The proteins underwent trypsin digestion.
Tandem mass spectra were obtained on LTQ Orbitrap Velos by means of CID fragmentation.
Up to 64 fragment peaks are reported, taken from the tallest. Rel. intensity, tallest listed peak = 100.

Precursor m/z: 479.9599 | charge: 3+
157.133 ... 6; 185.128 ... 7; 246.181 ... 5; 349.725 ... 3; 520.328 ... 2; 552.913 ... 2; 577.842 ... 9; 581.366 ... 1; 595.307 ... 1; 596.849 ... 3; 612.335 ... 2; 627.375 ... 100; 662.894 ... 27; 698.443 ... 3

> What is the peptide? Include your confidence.
LAVDNVKPLLEVK (prob. 99%)

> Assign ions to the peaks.
a2+ (157.133) | b2+ (185.128) | y2+ (246.181) | y6++ (349.725) | y9++ (520.328) | y10++ (577.842) | b6-NH3+ (595.307) | b11++ (596.849) | b6+ (612.335) | y11++ (627.375) | y12++ (662.894) | y6+ (698.443)

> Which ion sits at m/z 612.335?
Assignment for m/z 612.335: b6+, i.e. the first 6 residues (LAVDNV), charge 1+.

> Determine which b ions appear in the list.
b2, b6 and b11.

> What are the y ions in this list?
y2, y6, y9, y10, y11 and y12.